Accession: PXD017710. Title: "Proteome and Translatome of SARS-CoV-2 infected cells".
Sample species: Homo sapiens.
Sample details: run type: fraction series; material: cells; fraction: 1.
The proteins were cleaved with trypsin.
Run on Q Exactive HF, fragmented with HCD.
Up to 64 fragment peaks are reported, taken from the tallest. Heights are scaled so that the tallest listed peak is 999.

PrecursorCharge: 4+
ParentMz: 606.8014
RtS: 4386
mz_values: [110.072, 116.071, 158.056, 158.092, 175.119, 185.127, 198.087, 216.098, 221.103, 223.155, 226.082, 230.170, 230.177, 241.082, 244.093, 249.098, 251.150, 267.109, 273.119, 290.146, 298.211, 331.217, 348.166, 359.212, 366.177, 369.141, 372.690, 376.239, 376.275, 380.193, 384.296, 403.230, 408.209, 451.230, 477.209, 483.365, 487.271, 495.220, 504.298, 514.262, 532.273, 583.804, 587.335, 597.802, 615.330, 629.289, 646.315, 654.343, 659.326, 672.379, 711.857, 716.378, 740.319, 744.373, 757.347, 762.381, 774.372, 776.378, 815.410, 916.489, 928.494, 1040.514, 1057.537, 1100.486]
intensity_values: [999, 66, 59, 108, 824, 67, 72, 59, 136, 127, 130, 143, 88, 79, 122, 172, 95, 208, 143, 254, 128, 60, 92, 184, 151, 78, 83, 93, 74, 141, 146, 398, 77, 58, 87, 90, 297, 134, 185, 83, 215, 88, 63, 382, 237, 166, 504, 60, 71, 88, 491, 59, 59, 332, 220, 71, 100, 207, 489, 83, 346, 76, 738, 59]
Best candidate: (tmt)-EQQEAIEHIDEVQNEIDR
Probability: 0.99
Mods: a TMT 6/10/11-plex tag on the N-terminus | Elemental formula: C98[13C]4H163N28[15N]O39 | Monoisotopic mass: 2423.1768 Da | Intensity explained: 82% | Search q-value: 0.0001 | Neutral mass: 2423.176 Da | Residues the ladder does not order: none
Peak assignments: 110.072 is imm H | 158.092 is y1-NH3 | 175.119 is y1 | 185.127 is int(AI) | 216.098 is int(NE-CO) | 223.155 is int(HI-CO) | 226.082 is int(NE-H2O) | 230.170 is tag ion | 244.093 is int(NE) | 249.098 is int(EH-H2O) | 251.150 is int(HI) | 267.109 is int(EH) | 273.119 is y2-NH3 | 290.146 is y2 | 331.217 is a1 | 359.212 is b1 | 366.177 is int(HID) | 380.193 is int(IEH) | 403.230 is y3 | 451.230 is int(AIEH) | 487.271 is b2 | 495.220 is int(EHID) | 514.262 is y4-H2O | 532.273 is y4 | 587.335 is a3 | 597.802 is b8 2+ | 615.330 is b3 | 629.289 is y5-NH3 | 646.315 is y5 | 654.343 is b9 2+ | 711.857 is b10 2+ | 716.378 is a4 | 744.373 is b4 | 757.347 is y6-NH3 | 774.372 is y6 | 776.378 is b11 2+ | 815.410 is b5 | 928.494 is b6 | 1040.514 is b7-NH3 | 1057.537 is b7 | 1100.486 is y9-NH3